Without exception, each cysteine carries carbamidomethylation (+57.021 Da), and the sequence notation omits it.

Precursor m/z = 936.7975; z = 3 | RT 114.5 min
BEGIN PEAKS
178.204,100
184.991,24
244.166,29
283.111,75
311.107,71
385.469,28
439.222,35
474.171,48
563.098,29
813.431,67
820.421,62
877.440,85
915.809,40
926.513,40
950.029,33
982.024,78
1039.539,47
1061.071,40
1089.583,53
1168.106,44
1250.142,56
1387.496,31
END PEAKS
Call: M(ox)YYSAVDPTKDIFTGLIGPM(ox)KICR
ID confidence: strong, 90%
Modifications: oxidation on M1 and oxidation on M20; Error: +0.4 ppm; Intensity explained: 52%; Backbone bonds with an ion: 6 of 23; Precursor neutral mass: 2807.371 Da
Peak labels:
- 283.111: a2+
- 311.107: b2+
- 439.222: y7++
- 474.171: b3+
- 820.421: y6+
- 877.440: y7+
- 950.029: y17-CH4SO++
- 982.024: y17++
- 1039.539: y18++
- 1168.106: y21++

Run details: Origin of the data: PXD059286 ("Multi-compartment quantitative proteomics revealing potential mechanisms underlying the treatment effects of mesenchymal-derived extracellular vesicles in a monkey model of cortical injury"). Material from Macaca mulatta was analysed. Protein digestion was performed with trypsin. MS/MS on Orbitrap Fusion Lumos, fragmentation by HCD.